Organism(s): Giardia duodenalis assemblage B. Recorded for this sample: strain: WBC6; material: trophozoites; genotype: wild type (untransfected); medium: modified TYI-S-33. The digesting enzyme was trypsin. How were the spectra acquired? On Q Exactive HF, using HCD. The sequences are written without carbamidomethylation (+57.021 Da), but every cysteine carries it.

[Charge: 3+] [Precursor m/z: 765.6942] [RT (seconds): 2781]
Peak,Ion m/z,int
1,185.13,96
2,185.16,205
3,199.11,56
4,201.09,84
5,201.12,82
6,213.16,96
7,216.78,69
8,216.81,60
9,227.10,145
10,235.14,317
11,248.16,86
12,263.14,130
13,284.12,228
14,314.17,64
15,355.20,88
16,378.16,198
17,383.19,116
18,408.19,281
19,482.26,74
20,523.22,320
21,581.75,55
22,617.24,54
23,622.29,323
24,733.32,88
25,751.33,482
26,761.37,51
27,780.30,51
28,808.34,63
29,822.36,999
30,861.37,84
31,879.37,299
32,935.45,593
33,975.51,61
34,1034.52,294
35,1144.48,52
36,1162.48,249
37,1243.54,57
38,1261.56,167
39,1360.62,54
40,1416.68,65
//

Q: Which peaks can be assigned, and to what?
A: 248.16 [y(2) +TK]; 408.19 [y(3) +C]; 523.22 [y(4) +D]; 622.29 [y(5) +V]; 751.33 [y(6) +E]; 822.36 [y(7) +A]; 935.45 [y(8) +I]; 1034.52 [y(9) +V]; 263.14 [b(2) +YV]; 378.16 [b(3) +D]; 808.34 [b(7)]; 879.37 [b(8) +A]; 1162.48 [b(11) +PEG]; 1261.56 [b(12) +V]; 1360.62 [b(13) +V]; 733.32 [y(6)-H2O]; 861.37 [b(8)-H2O]; 1144.48 [b(11)-H2O]; 1243.54 [b(12)-H2O]; 235.14 [a(2)]; 185.13 [int(IA)]; 185.16 [int(VI-CO)]; 199.11 [int(PE-CO)]; 201.09 [int(AE)]; 201.12 [int(LS)]; 213.16 [int(VI)]; 227.10 [int(PE)]; 284.12 [int(DAP)]; 314.17 [int(IAE)]; 383.19 [int(PEGV)]; 482.26 [int(PEGVV)]

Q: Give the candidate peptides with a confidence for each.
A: YVDLSDDAPEGVVIAEVDCTK [very high]

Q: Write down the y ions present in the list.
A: y2, y3, y4, y5, y6, y7, y8 and y9.

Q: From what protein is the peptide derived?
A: Protein disulfide isomerase (QR46_3590, A0A132NQZ2), residues 42 to 62.

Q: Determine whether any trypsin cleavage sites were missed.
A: No missed sites.